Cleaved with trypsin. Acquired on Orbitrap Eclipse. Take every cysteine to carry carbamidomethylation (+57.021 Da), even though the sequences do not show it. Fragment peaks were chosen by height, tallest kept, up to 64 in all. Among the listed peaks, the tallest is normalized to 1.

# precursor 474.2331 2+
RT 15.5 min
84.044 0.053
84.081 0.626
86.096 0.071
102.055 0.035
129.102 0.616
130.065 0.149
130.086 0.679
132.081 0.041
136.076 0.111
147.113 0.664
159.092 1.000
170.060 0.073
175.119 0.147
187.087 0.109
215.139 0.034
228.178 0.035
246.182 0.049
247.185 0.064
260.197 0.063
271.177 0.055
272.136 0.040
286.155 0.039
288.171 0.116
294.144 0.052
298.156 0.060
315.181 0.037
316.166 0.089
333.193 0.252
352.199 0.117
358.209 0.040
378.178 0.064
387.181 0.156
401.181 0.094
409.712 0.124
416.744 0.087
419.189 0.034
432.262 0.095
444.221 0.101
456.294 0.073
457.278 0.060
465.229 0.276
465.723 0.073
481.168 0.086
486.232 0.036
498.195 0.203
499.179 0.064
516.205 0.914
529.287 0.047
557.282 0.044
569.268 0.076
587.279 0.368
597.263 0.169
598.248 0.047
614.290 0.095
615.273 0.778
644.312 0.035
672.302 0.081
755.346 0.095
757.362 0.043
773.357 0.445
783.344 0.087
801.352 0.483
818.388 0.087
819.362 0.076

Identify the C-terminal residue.
K, lysine.

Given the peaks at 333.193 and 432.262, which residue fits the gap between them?
Gap of 99.069 observed, consistent with residue mass 99.068 for valine (V).

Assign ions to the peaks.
{"147.113": "y1", "333.193": "y2", "432.262": "y3", "352.199": "y5^2", "409.712": "y6^2", "401.181": "b3", "516.205": "b4", "615.273": "b5", "801.352": "b6", "129.102": "y1-H2O", "130.086": "y1-NH3", "315.181": "y2-H2O", "316.166": "y2-NH3", "498.195": "b4-H2O", "499.179": "b4-NH3", "597.263": "b5-H2O", "598.248": "b5-NH3", "783.344": "b6-H2O", "102.055": "a1", "587.279": "a5", "773.357": "a6", "465.229": "parent-H2O^2", "465.723": "parent-NH3^2", "272.136": "DR internal", "286.155": "VW internal", "486.232": "DRDV internal", "557.282": "RDVW internal", "84.044": "immonium E-H2O", "84.081": "immonium K-NH3", "159.092": "immonium W"}

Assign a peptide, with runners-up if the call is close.
EDRDVWK
Match probability: 99%
Other contenders: none close